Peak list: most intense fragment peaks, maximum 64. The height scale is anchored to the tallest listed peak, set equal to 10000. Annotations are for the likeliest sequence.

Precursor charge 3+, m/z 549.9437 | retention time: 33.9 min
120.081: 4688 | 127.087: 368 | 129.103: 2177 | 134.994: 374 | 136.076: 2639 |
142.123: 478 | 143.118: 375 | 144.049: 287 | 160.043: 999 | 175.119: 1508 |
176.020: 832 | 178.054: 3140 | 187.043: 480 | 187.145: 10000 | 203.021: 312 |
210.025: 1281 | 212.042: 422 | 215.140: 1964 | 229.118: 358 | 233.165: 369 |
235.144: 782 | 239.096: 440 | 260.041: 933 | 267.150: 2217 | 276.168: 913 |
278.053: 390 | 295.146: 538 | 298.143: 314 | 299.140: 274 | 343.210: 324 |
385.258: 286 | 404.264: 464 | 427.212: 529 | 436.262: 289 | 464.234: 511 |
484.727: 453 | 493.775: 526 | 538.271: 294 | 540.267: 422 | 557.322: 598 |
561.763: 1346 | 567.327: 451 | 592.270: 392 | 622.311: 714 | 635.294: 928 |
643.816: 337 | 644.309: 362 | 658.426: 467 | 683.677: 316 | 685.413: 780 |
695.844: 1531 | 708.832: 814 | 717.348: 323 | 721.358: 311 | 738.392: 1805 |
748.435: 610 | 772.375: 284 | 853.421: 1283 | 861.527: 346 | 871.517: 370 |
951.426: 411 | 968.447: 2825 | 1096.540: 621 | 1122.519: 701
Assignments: 175.119 y1 +R, 276.168 y2 +T, 404.264 y3 +K, 567.327 y4 +Y, 738.392 y6 +GN, 853.421 y7 +D, 427.212 y7++, 968.447 y8 +D, 484.727 y8++, 1096.540 y9 +K, 622.311 y10++ +F, 695.844 y11++ +F, 464.234 y11+++, 951.426 y8-NH3, 540.267 y9-NH3++, 538.271 int. FFKD, 120.081 immonium F, 136.076 immonium Y
Sequence: (+43.01)-TIFFKDDGNYKTR
Reliability: very likely, 85%
Modified residues: carbamylation on the N-terminus
Calculated mass: 1646.8053 Da
Mass error: +2.4 ppm
Matched intensity: 35%
Source protein: Green fluorescent protein (GFP, P42212)
Protein positions: 97-109
Protein's organism: Aequorea victoria
Observed mass: 1646.809 Da
Order not shown by the fragments: T1-I2, G8-N9

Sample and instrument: Sample: Homo sapiens. Sample conditions: material: conditioned medium; extract: GFP-trap immunoprecipitation after DTBP cross-linking. The protease here was trypsin. Fragment spectra were generated by HCD and measured on Q Exactive HF.